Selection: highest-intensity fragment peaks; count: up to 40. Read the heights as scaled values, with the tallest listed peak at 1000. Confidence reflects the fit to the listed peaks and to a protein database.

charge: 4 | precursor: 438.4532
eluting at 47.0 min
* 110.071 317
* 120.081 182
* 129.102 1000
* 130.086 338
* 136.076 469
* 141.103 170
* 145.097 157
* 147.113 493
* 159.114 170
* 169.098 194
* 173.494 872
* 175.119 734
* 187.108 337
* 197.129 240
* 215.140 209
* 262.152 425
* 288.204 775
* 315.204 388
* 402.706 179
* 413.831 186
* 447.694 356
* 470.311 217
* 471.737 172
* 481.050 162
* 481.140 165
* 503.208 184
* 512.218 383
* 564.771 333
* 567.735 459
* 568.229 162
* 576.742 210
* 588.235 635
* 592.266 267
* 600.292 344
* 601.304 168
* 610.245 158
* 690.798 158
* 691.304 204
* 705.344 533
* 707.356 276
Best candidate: LKEIDEEC[+58.0055]RGEESR, probable
Mods: carboxymethylation on C8 | Formula: C69H115N21O30S | Calculated monoisotopic mass: 1749.7839 Da | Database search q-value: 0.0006 | From protein: Actin filament-associated protein 1-like 2 (AFAP1L2, Q8N4X5) | Residues: 716-729 | Protein's organism: Homo sapiens | Measured neutral mass: 1749.784 Da
Assignments:
y1 175.119
y2 262.152
y7(2+) 447.694
y4-17 503.208
y8(2+) 512.218
y9-18(2+) 567.735
y9-17(2+) 568.229
y9(2+) 576.742
y11(2+) 690.798
y11(2+) 13C 691.304

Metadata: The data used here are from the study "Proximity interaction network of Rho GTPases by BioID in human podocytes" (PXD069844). Origin (species): Homo sapiens. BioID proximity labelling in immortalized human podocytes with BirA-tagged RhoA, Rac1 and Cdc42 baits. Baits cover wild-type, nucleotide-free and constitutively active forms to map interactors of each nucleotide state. Recorded for this sample: material: immortalized podocytes, streptavidin pulldown; treatment: BioID bait Rac1; genotype: wild type. Protein digestion was performed with trypsin. Recorded on Orbitrap Fusion.